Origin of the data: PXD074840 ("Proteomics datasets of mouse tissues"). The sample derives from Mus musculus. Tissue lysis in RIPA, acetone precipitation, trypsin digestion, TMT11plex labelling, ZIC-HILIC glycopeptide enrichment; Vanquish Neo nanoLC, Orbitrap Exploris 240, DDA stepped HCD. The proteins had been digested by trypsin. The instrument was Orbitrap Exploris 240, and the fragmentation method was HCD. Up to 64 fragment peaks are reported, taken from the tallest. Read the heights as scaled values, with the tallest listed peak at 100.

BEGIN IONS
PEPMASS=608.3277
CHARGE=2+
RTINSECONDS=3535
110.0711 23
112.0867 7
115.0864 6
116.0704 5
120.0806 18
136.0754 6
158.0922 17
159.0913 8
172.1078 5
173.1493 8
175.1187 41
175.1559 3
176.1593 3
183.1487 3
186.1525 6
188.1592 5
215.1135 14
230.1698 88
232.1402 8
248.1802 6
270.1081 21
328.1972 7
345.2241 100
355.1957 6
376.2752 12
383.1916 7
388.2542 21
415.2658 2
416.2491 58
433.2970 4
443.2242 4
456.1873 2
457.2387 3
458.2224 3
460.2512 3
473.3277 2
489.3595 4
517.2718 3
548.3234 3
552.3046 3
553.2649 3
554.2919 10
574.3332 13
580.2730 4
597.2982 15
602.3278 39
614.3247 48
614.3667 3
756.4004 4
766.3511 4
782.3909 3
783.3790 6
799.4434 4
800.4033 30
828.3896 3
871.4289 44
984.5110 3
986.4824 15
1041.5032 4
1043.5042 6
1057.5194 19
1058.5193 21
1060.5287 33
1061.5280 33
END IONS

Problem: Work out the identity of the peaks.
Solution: 175.1187 is y1, 232.1402 is y2, 345.2241 is y3, 460.2512 is y4, 517.2718 is y5, 614.3247 is y6, 800.4033 is y7, 416.2491 is b1, 602.3278 is b2, 756.4004 is b4, 871.4289 is b5, 984.5110 is b6, 158.0922 is y1-NH3, 215.1135 is y2-NH3, 328.1972 is y3-NH3, 443.2242 is y4-NH3, 597.2982 is y6-NH3, 782.3909 is y7-H2O, 783.3790 is y7-NH3, 388.2542 is a1, 574.3332 is a2, 270.1081 is int. PGD, 383.1916 is int. PGDL, 456.1873 is int. WPGD, 112.0867 is R-NH3 immonium, 159.0913 is W immonium, 230.1698 is intact tag

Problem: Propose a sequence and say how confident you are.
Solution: [+229.1629]-WWPGDLGR
Est. probability: 99%
Alternatives: none close

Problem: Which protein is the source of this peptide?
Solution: Peroxisomal acyl-coenzyme A oxidase 2 (Acox2, Q9QXD1), residues 190 to 197.

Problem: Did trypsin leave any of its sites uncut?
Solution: Count: 0.